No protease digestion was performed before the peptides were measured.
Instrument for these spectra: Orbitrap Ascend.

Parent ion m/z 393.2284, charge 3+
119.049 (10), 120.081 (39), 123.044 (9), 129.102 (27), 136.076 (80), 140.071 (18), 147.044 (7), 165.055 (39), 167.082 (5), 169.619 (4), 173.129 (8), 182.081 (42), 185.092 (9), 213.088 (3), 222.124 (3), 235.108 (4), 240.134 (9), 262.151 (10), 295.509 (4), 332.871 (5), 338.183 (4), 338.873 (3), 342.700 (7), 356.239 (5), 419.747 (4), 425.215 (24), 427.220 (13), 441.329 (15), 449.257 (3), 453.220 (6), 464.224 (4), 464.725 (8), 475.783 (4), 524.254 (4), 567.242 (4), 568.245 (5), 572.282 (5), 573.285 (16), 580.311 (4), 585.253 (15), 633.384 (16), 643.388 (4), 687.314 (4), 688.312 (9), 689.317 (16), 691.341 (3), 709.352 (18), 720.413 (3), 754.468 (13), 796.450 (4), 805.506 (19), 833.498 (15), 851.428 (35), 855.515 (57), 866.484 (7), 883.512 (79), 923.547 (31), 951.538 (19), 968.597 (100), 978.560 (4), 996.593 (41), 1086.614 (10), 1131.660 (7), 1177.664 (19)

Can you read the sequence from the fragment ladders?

The precursor at m/z 393.2284 with charge 3+ has a neutral mass of 1176.663 Da.

Stepping through the y ions from the C-terminus, beginning from water plus a proton (19.018):
y1 182.081: +163.063 = Y
y ion 580.311: +398.230 = residues left unassigned
y ion 709.352: +129.041 = E
Step from the last y ion to MH+: 468.32 = residues left unassigned

Stepping through the b ions from the N-terminus, beginning from a proton (1.007):
b ion 356.239: +355.232 = residues left unassigned
b ion 754.468: +398.229 = residues left unassigned
b ion 883.512: +129.044 = E
b ion 996.593: +113.081 = L/I
From the final b ion to the full peptide (MH+, water subtracted): 163.07 = Y

b 356.239 plus y 709.352 differs from the neutral mass plus two protons by 113.09 = L/I
b 754.468 plus y 580.311 differs from the neutral mass plus two protons by 156.10 = R

Result: [gap 355.232]LERELY, incomplete where a mass is shown. L is written for L/I.

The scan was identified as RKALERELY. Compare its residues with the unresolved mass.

RKA weighs 355.233, for the gap of 355.232.
The whole peptide comes to 1176.662 Da, against 1176.663 measured.

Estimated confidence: confident
Assigned peaks:
  136.076 immonium Y
  169.619 b3-H2O²⁺
  182.081 y1
  356.239 b3
  580.311 y4
  691.341 y5-H2O
  709.352 y5
  754.468 b6
  855.515 a7
  866.484 b7-NH3
  883.512 b7
  968.597 a8
  996.593 b8
  1177.664 precursor